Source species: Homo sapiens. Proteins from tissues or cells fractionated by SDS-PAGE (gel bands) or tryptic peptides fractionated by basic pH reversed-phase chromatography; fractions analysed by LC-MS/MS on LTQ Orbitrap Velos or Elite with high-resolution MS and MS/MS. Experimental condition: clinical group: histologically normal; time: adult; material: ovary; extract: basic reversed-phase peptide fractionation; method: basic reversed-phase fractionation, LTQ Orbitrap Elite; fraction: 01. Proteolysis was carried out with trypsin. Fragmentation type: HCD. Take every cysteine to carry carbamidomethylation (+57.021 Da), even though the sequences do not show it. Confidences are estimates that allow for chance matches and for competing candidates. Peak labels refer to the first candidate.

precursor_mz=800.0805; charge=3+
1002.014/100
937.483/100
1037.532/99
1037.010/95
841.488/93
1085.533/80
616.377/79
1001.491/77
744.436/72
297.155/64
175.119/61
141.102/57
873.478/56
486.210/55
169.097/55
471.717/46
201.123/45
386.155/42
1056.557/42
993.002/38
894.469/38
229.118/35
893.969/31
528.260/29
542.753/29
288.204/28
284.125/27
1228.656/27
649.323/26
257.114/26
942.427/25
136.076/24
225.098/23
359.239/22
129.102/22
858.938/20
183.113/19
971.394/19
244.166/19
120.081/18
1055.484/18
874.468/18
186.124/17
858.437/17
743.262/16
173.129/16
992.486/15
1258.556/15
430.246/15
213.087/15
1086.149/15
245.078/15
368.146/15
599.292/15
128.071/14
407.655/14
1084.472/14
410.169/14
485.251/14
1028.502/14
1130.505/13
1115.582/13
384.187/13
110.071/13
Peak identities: 175.12 (y1) | 201.12 (a2) | 229.12 (b2) | 284.13 (int(DPA)) | 288.20 (y2) | 297.16 (int(PAQ)) | 359.24 (y3) | 384.19 (int(PAQS)) | 528.26 (b10 2+) | 616.38 (y6) | 744.44 (y7) | 873.48 (y8) | 893.97 (y16 2+) | 894.47 (y16 2+ isotope) | 937.48 (y17 2+) | 993.00 (y18-NH3 2+)
Putative peptide: LDPAQSASREN(deam)LLEEQGSIALR
Confidence in the match: very strong, 99%
Could also be: none
Modifications: deamidation on N11
Chemical formula: C100H168N30O38
Theoretical neutral mass: 2397.2136 Da
Error: +2.5 ppm
Explained intensity: 33%
From protein: Spectrin alpha chain, non-erythrocytic 1 (SPTAN1, Q13813)
Observed mass: 2397.220 Da